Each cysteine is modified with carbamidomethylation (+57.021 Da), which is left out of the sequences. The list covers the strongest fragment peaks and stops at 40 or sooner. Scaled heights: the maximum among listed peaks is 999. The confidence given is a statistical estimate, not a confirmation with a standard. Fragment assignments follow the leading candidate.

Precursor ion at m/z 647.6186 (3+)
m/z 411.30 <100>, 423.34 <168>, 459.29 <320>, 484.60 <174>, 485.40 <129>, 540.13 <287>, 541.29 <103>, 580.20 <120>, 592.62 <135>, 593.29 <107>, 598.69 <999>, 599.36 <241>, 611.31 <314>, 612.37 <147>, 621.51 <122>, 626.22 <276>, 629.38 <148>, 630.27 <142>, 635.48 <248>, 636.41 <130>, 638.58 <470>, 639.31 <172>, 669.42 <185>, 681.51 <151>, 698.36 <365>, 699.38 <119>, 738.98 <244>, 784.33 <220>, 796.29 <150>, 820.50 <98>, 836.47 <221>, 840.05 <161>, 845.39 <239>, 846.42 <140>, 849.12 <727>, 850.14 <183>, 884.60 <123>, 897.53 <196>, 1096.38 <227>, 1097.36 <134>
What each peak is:
  411.30 y3+ +VHR
  611.31 y5+ +AE
  698.36 y6+ +S
  845.39 y7+ +F
  423.34 y7++
  681.51 y12++
  738.98 y13++ +D
  820.50 y14++ +Y
  849.12 y15++ +G
  897.53 y16++ +P
  598.69 y16+++
  580.20 b5+
  796.29 b7+ +SE
  1096.38 b10+ +NGE
  593.29 y5-H2O+
  612.37 y5+ M+1
  699.38 y6+ M+1
  846.42 y7+ M+1
  1097.36 b10+ M+1
Putative IDs:
* FPGYDSENGEFSAEVHR: almost certain
Modifications: none; Calculated mass: 1939.8337 Da; Mass error: +0.2 ppm; Intensity explained: 53%; Bonds covered: 10 of 16; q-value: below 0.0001; Observed mass: 1939.834 Da; Stretches of unproven order: S6-E7, N8-E10, A13-E14, V15-R17

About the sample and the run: The origin of the sample is Magallana gigas. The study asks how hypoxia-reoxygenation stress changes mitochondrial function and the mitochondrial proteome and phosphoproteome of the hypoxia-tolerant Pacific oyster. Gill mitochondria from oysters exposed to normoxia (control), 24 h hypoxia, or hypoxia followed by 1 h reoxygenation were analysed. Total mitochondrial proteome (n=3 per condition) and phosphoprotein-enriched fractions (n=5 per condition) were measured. Conditions of this sample: material: gill mitochondria; extract: phosphoprotein-enriched mitochondrial proteins. The digesting enzyme was trypsin. Expect fragment mass errors of up to 0.5 m/z.